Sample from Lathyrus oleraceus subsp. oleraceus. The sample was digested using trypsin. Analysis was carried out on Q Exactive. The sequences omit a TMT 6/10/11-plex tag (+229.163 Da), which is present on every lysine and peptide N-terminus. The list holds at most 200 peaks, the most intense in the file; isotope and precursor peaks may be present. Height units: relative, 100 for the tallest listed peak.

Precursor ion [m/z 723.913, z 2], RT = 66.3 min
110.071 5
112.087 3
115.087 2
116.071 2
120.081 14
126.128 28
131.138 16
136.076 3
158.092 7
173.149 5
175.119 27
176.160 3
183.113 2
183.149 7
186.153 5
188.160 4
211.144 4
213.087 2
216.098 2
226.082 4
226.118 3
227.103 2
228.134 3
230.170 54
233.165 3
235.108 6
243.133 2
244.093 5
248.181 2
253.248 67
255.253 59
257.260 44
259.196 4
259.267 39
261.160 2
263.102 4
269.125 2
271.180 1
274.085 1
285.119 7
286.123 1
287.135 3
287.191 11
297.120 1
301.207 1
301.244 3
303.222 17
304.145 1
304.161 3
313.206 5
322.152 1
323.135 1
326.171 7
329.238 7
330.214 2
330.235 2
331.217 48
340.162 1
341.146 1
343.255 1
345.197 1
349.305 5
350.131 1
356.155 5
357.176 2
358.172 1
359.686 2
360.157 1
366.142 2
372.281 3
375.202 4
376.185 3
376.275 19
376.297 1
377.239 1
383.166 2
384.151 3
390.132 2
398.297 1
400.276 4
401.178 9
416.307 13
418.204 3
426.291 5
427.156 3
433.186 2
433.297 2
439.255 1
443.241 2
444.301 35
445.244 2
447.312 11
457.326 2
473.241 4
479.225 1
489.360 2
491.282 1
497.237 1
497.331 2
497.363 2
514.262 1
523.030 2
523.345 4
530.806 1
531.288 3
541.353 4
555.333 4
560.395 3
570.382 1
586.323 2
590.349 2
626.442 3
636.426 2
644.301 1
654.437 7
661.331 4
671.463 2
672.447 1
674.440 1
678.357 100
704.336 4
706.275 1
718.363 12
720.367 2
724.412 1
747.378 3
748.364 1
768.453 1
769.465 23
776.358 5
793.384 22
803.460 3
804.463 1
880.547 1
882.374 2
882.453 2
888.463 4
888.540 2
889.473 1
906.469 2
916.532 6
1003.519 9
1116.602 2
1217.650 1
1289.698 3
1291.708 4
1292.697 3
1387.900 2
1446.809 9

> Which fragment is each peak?
imm. R-NH3 (112.087), imm. F (120.081), reporter ion (126.128), reporter ion (131.138), y1-NH3 (158.092), y1 (175.119), int(LP-CO) (183.149), int(LP) (211.144), int(NE-CO) (216.098), int(NE-H2O) (226.082), int(LN) (228.134), tag ion (230.170), int(FL-CO) (233.165), int(N(+0.98)F-CO) (235.108), int(NE) (244.093), int(FL) (261.160), int(N(+0.98)F) (263.102), y2-NH3 (287.135), a1 (303.222), y2 (304.161), int(PIN(+0.98)) (326.171), b1 (331.217), int(LNE) (357.176), int(FLN) (375.202), int(IN(+0.98)F) (376.185), y3-NH3 (401.178), a2 (416.307), y3 (418.204), b2-H2O (426.291), int(LPIN(+0.98)) (439.255), b2 (444.301), int(PIN(+0.98)F) (473.241), y4-NH3 (514.262), b3-H2O (523.345), y4 (531.288), b3 (541.353), int(PIN(+0.98)FL) (586.323), a4 (626.442), b4-H2O (636.426), b4 (654.437), y5-NH3 (661.331), y5 (678.357), b5 (769.465), y6-NH3 (776.358), y6 (793.384), y7-H2O (888.463), a6 (888.540), y7-H2O isotope (889.473), y7 (906.469), b6 (916.532), y8 (1003.519), y9 (1116.602), p (1446.809)

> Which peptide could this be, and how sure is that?
  TLPIN(+0.98)FLNER | 99%

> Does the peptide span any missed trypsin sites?
Count: 0.